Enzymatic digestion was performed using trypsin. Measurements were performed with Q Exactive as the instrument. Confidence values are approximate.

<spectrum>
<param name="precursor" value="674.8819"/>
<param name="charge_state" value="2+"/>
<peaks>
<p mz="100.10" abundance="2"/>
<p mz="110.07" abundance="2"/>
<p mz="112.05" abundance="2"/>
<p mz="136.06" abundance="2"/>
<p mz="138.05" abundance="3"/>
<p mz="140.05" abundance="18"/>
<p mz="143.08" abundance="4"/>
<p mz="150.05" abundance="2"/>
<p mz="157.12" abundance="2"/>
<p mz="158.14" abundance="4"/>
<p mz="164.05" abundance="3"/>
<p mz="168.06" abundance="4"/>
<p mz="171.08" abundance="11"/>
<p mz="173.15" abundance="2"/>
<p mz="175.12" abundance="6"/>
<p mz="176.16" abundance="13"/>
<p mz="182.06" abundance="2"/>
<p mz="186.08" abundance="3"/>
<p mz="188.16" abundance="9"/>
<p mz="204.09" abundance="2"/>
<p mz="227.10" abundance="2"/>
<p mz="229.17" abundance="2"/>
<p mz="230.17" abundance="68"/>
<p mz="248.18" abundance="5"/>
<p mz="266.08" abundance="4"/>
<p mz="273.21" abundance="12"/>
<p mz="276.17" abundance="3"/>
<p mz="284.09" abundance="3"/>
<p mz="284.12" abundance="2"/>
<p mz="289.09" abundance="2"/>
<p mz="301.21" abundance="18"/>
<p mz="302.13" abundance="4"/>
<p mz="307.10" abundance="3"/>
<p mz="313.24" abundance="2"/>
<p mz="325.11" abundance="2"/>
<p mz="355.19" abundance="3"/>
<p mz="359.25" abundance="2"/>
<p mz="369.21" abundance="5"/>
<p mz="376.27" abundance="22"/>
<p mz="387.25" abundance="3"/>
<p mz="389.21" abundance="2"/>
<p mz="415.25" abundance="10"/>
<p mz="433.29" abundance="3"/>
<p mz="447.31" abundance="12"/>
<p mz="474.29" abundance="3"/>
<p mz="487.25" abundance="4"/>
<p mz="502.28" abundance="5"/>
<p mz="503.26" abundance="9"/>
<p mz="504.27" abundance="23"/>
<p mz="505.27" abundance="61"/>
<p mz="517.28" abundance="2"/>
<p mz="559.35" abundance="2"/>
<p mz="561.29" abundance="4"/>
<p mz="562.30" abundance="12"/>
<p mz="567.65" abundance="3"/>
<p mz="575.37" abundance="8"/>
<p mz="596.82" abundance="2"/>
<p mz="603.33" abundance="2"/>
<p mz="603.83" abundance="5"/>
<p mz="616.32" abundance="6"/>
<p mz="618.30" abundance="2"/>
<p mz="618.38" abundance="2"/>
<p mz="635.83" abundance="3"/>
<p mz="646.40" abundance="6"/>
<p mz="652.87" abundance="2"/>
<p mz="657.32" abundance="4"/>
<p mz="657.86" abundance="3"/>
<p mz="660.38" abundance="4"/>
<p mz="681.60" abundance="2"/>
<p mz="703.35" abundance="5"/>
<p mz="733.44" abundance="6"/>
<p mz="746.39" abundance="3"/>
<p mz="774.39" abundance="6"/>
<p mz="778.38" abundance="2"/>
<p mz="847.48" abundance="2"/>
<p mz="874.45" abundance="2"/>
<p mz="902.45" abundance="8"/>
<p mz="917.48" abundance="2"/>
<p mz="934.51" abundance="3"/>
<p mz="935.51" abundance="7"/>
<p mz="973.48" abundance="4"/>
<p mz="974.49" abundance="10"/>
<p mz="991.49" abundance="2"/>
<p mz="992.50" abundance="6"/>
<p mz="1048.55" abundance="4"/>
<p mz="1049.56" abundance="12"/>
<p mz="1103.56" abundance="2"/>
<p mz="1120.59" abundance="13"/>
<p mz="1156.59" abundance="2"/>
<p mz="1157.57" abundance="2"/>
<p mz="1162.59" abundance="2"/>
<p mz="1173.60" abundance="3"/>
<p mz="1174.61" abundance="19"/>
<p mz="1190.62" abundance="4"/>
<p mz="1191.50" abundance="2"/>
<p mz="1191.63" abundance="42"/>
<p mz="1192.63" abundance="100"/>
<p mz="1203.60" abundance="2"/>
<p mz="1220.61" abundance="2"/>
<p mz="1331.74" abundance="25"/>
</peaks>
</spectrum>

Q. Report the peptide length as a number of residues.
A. Residue count: 9.

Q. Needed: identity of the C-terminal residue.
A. It is lysine (K).

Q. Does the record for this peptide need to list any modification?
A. Yes. Modification entry: a TMT 6/10/11-plex tag on the N-terminus and a TMT 6/10/11-plex tag on K9.

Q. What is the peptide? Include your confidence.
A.
#1 (+229.16)-ANSNSAQAK(+229.16) (near certain, 99%)

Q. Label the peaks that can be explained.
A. 376.27 is y1, 447.31 is y2, 575.37 is y3, 646.40 is y4, 733.44 is y5, 847.48 is y6, 934.51 is y7, 1048.55 is y8, 301.21 is b1, 415.25 is b2, 502.28 is b3, 616.32 is b4, 703.35 is b5, 774.39 is b6, 902.45 is b7, 973.48 is b8, 359.25 is y1-NH3, 917.48 is y7-NH3, 273.21 is a1, 387.25 is a2, 474.29 is a3, 746.39 is a6, 874.45 is a7, 230.17 is cleaved tag